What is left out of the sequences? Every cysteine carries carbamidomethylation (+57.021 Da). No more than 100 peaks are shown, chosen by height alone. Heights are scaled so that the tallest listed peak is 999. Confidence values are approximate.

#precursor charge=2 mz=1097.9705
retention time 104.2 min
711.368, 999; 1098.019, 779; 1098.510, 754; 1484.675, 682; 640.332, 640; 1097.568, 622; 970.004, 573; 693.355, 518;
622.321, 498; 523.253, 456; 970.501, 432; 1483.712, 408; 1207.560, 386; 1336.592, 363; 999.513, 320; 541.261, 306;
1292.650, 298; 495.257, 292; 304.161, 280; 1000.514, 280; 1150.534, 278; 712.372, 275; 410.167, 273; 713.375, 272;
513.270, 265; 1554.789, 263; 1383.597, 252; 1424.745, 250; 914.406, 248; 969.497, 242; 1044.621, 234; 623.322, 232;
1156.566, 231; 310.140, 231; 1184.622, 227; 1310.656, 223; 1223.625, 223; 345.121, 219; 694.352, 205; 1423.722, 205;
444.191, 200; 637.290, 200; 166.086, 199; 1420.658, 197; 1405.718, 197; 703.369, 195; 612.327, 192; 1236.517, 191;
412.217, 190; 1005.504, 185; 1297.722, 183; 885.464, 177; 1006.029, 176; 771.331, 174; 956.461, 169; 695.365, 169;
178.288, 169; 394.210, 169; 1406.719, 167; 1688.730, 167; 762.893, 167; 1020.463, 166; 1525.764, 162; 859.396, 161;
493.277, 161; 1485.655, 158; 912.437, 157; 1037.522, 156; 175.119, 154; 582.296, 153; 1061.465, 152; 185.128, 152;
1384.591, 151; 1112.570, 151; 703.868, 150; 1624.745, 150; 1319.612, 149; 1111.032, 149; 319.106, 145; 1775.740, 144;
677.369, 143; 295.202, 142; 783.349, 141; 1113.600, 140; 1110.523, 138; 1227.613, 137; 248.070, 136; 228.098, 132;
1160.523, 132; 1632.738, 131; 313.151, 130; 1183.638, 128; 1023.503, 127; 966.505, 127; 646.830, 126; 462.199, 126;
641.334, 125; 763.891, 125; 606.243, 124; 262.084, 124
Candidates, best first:
1. SCATSGFTFTDYYM(+15.99)SWVR (85%)
2. SCATSGFTFTDYYMSW(+15.99)VR (5%)
Formula: C98H135N23O31S2 | Precursor error: +5.9 ppm | Share of listed intensity explained: 12% | Backbone bonds with an ion: 9 of 17 | Neutral mass: 2193.926 Da | Cleavage: one end was not made by the enzyme | Order not shown by the fragments: S1-C2, G6-F7, T10-D11, Y12-V17
Identified fragments (first sequence): 175.12 (y1) | 248.07 (b2) | 319.11 (b3) | 956.46 (y7-CH4SO) | 1020.46 (y7) | 1236.52 (y9) | 1319.61 (y10-CH4SO) | 1383.60 (y10) | 1384.59 (y10 13C) | 1420.66 (y11-CH4SO) | 1484.68 (y11) | 1624.75 (y13-CH4SO) | 1688.73 (y13) | 1775.74 (y14)

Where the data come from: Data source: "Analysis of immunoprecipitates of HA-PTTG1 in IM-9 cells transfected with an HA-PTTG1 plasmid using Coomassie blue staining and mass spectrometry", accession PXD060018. organism=Homo sapiens. Anti-HA immunoprecipitation from IM-9 cells transfected with HA-PTTG1; SDS-PAGE, Coomassie-stained bands excised, alkylated, trypsin-digested; nano-LC-MS/MS on LTQ Orbitrap with 1100 HPLC. Sample details: strain: IM-9; material: cells; genotype: overexpression of HA-PTTG1; treatment: anti-HA immunoprecipitation (bait HA-PTTG1); extract: anti-HA agarose immunoprecipitate, SDS-PAGE gel bands. Proteins were cut into peptides with trypsin. Acquisition details: instrument LTQ Orbitrap, fragmentation HCD.